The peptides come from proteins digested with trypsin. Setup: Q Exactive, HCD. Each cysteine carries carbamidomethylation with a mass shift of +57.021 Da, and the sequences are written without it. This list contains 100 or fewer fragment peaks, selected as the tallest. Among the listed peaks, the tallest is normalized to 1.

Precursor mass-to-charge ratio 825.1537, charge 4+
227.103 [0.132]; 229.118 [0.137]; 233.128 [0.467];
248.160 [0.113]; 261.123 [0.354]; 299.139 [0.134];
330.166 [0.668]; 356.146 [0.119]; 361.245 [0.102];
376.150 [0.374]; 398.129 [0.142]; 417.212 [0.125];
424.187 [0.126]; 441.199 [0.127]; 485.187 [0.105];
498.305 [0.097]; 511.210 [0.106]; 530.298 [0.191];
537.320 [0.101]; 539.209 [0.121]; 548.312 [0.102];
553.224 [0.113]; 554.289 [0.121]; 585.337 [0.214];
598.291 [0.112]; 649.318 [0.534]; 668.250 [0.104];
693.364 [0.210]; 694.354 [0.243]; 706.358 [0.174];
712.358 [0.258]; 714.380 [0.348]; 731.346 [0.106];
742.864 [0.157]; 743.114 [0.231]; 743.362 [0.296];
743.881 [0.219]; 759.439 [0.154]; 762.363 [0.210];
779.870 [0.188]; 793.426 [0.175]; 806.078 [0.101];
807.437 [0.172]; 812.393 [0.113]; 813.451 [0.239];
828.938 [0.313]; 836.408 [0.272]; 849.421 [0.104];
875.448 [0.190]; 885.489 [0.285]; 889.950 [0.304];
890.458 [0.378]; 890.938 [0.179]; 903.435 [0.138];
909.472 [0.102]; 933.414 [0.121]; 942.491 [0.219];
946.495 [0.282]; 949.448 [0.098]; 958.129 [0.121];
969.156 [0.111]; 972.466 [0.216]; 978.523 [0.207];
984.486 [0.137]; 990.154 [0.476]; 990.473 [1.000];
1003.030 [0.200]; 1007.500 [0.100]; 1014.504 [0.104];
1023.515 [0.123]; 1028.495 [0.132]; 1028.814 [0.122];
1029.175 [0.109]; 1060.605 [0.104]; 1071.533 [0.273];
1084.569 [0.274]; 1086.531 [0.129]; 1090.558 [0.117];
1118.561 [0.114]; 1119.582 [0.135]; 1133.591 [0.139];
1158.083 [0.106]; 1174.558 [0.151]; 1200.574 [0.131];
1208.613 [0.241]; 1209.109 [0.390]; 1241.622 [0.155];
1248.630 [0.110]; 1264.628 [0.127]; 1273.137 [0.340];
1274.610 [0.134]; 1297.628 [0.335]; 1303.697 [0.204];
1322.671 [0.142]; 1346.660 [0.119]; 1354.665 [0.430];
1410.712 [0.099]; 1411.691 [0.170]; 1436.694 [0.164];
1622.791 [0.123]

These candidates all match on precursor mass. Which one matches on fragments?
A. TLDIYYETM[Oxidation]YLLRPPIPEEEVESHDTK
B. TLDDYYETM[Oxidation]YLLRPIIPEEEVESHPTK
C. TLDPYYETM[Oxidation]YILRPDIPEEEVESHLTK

Candidate C. Compare the matched b and y ions: 6 for A, 4 for B and 26 for C.

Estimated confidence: secure
Fragment ions: 248.160 is y2, 330.166 is b3, 356.146 is internal PEE, 361.245 is y3, 376.150 is internal DPY, 424.187 is internal PYY, 485.187 is internal PEEE, 498.305 is y4, 585.337 is y5, 649.318 is y11^2, 714.380 is y6, 742.864 is y24^4, 743.114 is y24^4 iso1, 743.362 is y24^4 iso2, 806.078 is y20^3, 813.451 is y7, 889.950 is y15^2, 890.458 is y15^2 iso1, 903.435 is y22^3, 942.491 is y8, 946.495 is y16^2, 990.154 is y24^3, 1003.030 is y17^2, 1028.495 is y25^3, 1071.533 is y9, 1084.569 is y18^2, 1158.083 is y19^2, 1200.574 is y10, 1208.613 is y20^2, 1209.109 is y20^2 iso1, 1264.628 is y21-NH3^2, 1273.137 is y21^2, 1297.628 is y11, 1322.671 is y22-CH4SO^2, 1354.665 is y22^2, 1410.712 is y12, 1622.791 is y14